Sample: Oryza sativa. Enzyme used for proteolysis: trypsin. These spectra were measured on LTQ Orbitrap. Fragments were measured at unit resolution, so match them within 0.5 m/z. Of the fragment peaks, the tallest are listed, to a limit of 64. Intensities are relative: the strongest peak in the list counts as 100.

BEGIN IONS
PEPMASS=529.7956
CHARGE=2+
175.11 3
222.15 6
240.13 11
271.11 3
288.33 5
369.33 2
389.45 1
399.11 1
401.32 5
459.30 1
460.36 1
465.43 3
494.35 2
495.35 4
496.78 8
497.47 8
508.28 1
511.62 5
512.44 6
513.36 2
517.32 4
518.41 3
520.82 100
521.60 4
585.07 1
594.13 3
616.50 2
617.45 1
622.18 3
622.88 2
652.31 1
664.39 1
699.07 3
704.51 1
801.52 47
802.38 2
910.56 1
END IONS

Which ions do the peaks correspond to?
175.11 y1, 801.52 y7, 401.32 y7²⁺, 465.43 y8²⁺, 240.13 b2-H2O, 520.82 precursor-H2O²⁺, 802.38 y7 M+1

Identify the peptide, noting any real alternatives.
1) EKPSVEITR (0.99)

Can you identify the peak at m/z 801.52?
The signal at m/z 801.52 corresponds to y7, namely the last 7 residues (PSVEITR), charge 1+.

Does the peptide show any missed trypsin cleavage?
None were missed.

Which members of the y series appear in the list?
y1, y7 and y8.